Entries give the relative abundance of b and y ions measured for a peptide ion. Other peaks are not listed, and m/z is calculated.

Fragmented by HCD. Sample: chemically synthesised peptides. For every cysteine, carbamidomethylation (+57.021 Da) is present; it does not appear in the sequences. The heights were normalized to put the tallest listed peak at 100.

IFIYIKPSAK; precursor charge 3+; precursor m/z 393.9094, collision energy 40
147.1128 [36] (y1)
218.1499 [17] (y2)
261.1598 [24] (b2)
305.1819 [19] (y3)
402.2347 [100] (y4)
530.3297 [28] (y5)
643.4138 [9] (y6)
806.4771 [13] (y7)

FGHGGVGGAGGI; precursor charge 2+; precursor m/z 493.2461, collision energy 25
132.1019 [98] (y1)
189.1234 [100] (y2)
205.0972 [1] (b2)
246.1448 [61] (y3)
317.1819 [12] (y4)
335.1588 [3] (b8²⁺)
342.1561 [7] (b3)
370.6774 [17] (b9²⁺)
374.2034 [7] (y5)
391.2012 [1] (y10²⁺)
399.1881 [40] (b10²⁺)
419.7119 [1] (y11²⁺)
427.6988 [40] (b11²⁺)
431.2249 [15] (y6)
456.1990 [6] (b5)
530.2933 [2] (y7)
555.2674 [25] (b6)
587.3148 [1] (y8)
612.2889 [12] (b7)
644.3362 [1] (y9)
669.3104 [18] (b8)
740.3475 [57] (b9)
781.3951 [1] (y10)
797.3689 [51] (b10)
838.4166 [1] (y11)
854.3904 [76] (b11)

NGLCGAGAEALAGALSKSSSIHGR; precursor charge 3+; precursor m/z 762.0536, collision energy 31
172.0717 [50] (b2)
175.1190 [19] (y1)
285.1557 [71] (b3)
445.1864 [9] (b4)
635.8467 [15] (y13²⁺)
656.3475 [12] (y6)
692.3888 [11] (y14²⁺)
727.9073 [16] (y15²⁺)
743.3795 [24] (y7)
792.4286 [28] (y16²⁺)
827.9472 [10] (y17²⁺)
856.4579 [77] (y18²⁺)
891.9765 [46] (y19²⁺)
920.4872 [91] (y20²⁺)
958.4807 [21] (b21²⁺)
958.5065 [21] (y9)
1000.5026 [100] (y21²⁺)
1071.5906 [40] (y10)
1199.6492 [23] (y12)
1270.6863 [13] (y13)

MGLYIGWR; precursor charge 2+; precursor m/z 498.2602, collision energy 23
175.1190 [5] (y1)
189.0692 [38] (b2)
302.1533 [52] (b3)
347.6872 [3] (y5²⁺)
361.1983 [6] (y2)
404.2292 [15] (y6²⁺)
418.2197 [67] (y3)
465.2166 [22] (b4)
531.3038 [73] (y4)
578.3007 [13] (b5)
635.3221 [1] (b6)
694.3671 [100] (y5)
807.4512 [25] (y6)
864.4727 [80] (y7)

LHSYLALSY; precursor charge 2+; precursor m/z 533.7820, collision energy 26
182.0812 [69] (y1)
251.1503 [6] (b2)
269.1132 [100] (y2)
338.1823 [2] (b3)
343.1870 [2] (b6²⁺)
382.1973 [5] (y3)
399.7291 [6] (b7²⁺)
443.2451 [10] (b8²⁺)
453.2344 [1] (y4)
501.2456 [5] (b4)
614.3297 [12] (b5)
685.3668 [70] (b6)
798.4509 [77] (b7)
885.4828 [34] (b8)

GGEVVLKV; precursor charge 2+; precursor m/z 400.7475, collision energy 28
115.0502 [52] (b2)
118.0863 [15] (y1)
229.6705 [7] (y4²⁺)
244.0928 [82] (b3)
246.1812 [100] (y2)
279.2047 [5] (y5²⁺)
342.2080 [1] (b7²⁺)
343.1612 [32] (b4)
359.2653 [63] (y3)
442.2296 [15] (b5)
458.3337 [77] (y4)
555.3137 [5] (b6)
557.4021 [61] (y5)
683.4086 [1] (b7)
686.4447 [10] (y6)
743.4662 [1] (y7)

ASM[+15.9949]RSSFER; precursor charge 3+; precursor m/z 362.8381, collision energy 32
159.0764 [10] (b2)
175.1190 [100] (y1)
226.1186 [5] (y3²⁺)
304.1616 [20] (y2)
391.2012 [23] (y6²⁺)
451.2299 [21] (y3)
464.7189 [12] (y7²⁺)
508.2349 [23] (y8²⁺)
538.2620 [18] (y4)
625.2940 [41] (y5)

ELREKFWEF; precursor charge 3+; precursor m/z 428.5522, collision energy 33
166.0863 [100] (y1)
399.2350 [6] (b3)
402.2242 [3] (b6²⁺)
495.2638 [6] (b7²⁺)
528.2776 [12] (b4)
559.7851 [8] (b8²⁺)
656.3726 [12] (b5)
803.4410 [5] (b6)

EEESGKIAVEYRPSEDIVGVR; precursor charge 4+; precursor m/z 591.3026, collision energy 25
175.1190 [5] (y1)
215.6423 [18] (y4²⁺)
259.0925 [12] (b2)
272.1843 [3] (y5²⁺)
274.1874 [4] (y2)
329.6978 [1] (y6²⁺)
331.2088 [100] (y3)
387.1874 [1] (b7²⁺)
388.1351 [2] (b3)
422.7060 [2] (b8²⁺)
430.2773 [92] (y4)
472.2402 [1] (b9²⁺)
473.9124 [1] (y12³⁺)
486.2614 [1] (y9²⁺)
506.9352 [9] (y13³⁺)
543.3613 [9] (y5)
564.3120 [5] (y10²⁺)
568.3090 [3] (y15³⁺)
611.0073 [3] (y16³⁺)
630.0144 [25] (y17³⁺)
645.8437 [56] (y11²⁺)
658.3882 [5] (y6)
659.0251 [64] (y18³⁺)
702.0393 [68] (y19³⁺)
710.3650 [92] (y12²⁺)
745.0535 [7] (y20³⁺)
759.8992 [54] (y13²⁺)
795.4177 [25] (y14²⁺)
844.4047 [8] (b8)
851.9598 [7] (y15²⁺)
910.4209 [10] (b16²⁺)
966.9629 [4] (b17²⁺)
971.5156 [1] (y9)

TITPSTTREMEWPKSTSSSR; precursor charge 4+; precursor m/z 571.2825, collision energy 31
175.1190 [6] (y1)
215.1390 [27] (b2)
316.1867 [3] (b3)
376.6985 [6] (y7²⁺)
425.2249 [25] (y8²⁺)
518.2645 [15] (y9²⁺)
537.2627 [8] (y5)
623.9635 [2] (y16³⁺)
624.2947 [34] (y6)
624.3005 [34] (b11²⁺)
656.3145 [70] (y17³⁺)
689.9970 [100] (y18³⁺)
752.3897 [12] (y7)
849.4424 [22] (y8)
935.4416 [13] (y16²⁺)
983.9680 [3] (y17²⁺)